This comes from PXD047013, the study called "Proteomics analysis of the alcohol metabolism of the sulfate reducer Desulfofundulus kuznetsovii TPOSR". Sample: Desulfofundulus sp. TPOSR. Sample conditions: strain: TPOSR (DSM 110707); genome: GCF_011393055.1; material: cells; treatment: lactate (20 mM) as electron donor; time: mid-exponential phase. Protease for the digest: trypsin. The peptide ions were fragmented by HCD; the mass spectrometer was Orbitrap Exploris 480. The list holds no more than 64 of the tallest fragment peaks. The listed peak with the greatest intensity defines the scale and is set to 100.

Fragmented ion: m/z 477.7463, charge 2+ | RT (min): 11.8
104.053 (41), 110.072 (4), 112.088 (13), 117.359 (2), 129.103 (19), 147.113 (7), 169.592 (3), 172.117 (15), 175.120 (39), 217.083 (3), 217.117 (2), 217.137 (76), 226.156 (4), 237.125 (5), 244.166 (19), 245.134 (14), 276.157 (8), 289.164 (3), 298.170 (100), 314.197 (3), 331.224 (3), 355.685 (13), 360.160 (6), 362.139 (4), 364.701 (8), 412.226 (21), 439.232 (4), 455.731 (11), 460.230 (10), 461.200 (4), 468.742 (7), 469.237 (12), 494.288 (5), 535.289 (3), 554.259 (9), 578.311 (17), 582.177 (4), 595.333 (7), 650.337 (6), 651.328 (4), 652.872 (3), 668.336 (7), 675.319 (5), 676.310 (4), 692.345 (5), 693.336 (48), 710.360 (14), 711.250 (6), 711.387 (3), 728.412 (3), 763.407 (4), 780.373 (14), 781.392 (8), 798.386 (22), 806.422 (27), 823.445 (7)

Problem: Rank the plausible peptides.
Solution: MLDTYRR
Reliability: high

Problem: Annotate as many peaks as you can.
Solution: 104.053 (imm. M); 112.088 (imm. R-NH3); 175.120 (y1); 217.083 (internal DT); 217.137 (a2); 245.134 (b2); 289.164 (y4-H2O(2+)); 298.170 (y4(2+)); 314.197 (y2-NH3); 331.224 (y2); 355.685 (y5(2+)); 360.160 (b3); 412.226 (y6(2+)); 468.742 (prec-H2O(2+)); 469.237 (prec-NH3(2+)); 494.288 (y3); 578.311 (y4-NH3); 595.333 (y4); 692.345 (y5-H2O); 693.336 (y5-NH3); 710.360 (y5); 780.373 (b6); 806.422 (y6-NH3); 823.445 (y6)

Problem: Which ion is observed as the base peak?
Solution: m/z 298.170 = y4(2+); the last 4 residues (TYRR), charge 2+.

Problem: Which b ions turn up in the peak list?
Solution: b2, b3 and b6.

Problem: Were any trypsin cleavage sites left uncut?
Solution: The sequence shows 1: after R6.